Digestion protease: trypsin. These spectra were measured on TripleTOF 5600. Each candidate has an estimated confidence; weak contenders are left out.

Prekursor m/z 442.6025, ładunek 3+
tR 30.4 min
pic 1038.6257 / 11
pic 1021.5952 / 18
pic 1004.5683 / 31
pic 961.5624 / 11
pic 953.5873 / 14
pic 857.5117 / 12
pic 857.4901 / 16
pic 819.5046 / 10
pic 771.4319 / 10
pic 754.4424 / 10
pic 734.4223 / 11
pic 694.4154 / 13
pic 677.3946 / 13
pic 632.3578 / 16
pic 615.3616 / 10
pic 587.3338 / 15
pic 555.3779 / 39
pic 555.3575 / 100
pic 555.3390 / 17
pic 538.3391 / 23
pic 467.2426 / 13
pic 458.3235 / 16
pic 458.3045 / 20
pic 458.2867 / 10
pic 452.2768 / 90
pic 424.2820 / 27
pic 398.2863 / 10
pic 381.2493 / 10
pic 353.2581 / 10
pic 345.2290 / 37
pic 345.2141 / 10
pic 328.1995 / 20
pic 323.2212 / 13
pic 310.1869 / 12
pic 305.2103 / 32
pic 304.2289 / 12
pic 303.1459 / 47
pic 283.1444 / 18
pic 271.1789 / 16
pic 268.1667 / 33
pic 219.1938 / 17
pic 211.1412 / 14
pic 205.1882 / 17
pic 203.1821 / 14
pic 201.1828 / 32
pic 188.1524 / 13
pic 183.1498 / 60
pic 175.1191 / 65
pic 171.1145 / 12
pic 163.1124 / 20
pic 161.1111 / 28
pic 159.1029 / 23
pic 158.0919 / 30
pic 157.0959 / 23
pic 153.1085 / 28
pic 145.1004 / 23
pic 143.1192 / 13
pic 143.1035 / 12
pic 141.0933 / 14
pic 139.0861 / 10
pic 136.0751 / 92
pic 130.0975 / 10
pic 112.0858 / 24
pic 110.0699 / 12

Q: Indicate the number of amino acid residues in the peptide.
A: Number of residues: 8.

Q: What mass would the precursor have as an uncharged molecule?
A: First m/z − 1.00728, then × 3: 1324.786 Da.

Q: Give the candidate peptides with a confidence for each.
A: [iTRAQ8plex]-FYRPIGLR
Confidence: 0.99

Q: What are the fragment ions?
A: 175.12 -> y1, 345.23 -> y3, 458.30 -> y4, 555.36 -> y5, 452.28 -> b1, 771.43 -> b3, 158.09 -> y1-NH3, 271.18 -> y2-NH3, 328.20 -> y3-NH3, 538.34 -> y5-NH3, 857.49 -> y7-NH3, 1021.60 -> b6-NH3, 424.28 -> a1, 587.33 -> a2, 381.25 -> int(PIGL), 112.09 -> imm. R-NH3, 136.08 -> imm. Y, 305.21 -> whole tag

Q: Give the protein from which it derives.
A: Ankyrin 1 (ANK1, A0ABI8A0S6), residues 1181 to 1188.

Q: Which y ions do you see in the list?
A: y1, y3, y4 and y5.

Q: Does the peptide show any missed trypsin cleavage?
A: None present.